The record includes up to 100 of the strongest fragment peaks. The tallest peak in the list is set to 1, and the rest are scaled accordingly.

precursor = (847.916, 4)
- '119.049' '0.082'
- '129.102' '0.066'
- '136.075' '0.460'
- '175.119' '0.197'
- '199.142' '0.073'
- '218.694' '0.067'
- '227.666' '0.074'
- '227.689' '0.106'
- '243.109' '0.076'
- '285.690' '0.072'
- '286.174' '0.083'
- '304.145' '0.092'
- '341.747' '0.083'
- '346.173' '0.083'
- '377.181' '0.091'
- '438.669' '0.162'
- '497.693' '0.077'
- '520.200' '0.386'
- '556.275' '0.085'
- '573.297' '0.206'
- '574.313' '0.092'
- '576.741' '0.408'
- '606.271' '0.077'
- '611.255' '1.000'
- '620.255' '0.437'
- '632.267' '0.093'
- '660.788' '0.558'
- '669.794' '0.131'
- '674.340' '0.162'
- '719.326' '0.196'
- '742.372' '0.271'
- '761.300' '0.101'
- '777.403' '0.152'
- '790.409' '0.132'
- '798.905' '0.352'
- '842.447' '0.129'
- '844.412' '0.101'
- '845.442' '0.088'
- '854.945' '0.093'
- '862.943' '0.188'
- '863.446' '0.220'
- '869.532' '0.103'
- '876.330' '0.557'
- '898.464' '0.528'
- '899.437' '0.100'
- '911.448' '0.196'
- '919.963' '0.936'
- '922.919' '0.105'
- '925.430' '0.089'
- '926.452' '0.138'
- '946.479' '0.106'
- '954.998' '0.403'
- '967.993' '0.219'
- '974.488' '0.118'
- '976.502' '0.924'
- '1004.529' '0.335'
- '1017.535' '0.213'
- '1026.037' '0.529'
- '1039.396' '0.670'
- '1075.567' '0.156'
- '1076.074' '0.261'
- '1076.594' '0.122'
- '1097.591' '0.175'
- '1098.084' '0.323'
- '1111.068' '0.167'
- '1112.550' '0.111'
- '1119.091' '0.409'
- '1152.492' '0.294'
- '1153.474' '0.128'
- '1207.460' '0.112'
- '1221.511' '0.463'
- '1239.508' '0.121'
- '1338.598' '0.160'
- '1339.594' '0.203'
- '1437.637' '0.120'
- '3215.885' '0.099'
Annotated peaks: y1 (175.119), y3 (377.181), y5 (573.297), y6 (674.340), y7 (845.442), y8 (974.488), y9^2 (556.275), y12^2 (742.372), y13^2 (798.905), y14^2 (862.943), y15^2 (919.963), y16^2 (976.502), y17^2 (1026.037), y18^2 (1075.567), y19^2 (1119.091), b2 (304.145), b5 (632.267), b6 (761.300), b7 (876.330), b7^2 (438.669), b8 (1039.396), b8^2 (520.200), b9 (1152.492), b9^2 (576.741), b10 (1239.508), b10^2 (620.255), b11 (1338.598), b11^2 (669.794), b12 (1437.637), b12^2 (719.326), y13-17^2 (790.409), y15-17^2 (911.448), y16-17^2 (967.993), y17-17^2 (1017.535), b10-18 (1221.511), b10-18^2 (611.255), b11-18^2 (660.788), int VV (199.142), int NQ (243.109), int SVV (286.174), imm. Y (136.075), y14^2 M+1 (863.446), y18^2 M+1 (1076.074), b11 M+1 (1339.594)
Putative IDs: {"RM(ox)PC(cam)AEDYLSVVLNQLC(cam)VLHEK(carb)TPVSDR": "80%", "RMP(ox)C(cam)AEDYLSVVLNQLC(cam)VLHEK(carb)TPVSDR": "10%"}
Localization is not certain.
Source protein: Albumin (ALB, P02768); Protein positions: 469-496

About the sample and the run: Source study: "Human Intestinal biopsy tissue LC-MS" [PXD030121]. In terms of species, the sample is from Homo sapiens. Protein digestion was performed with trypsin. Measured on Orbitrap Exploris 480 (HCD).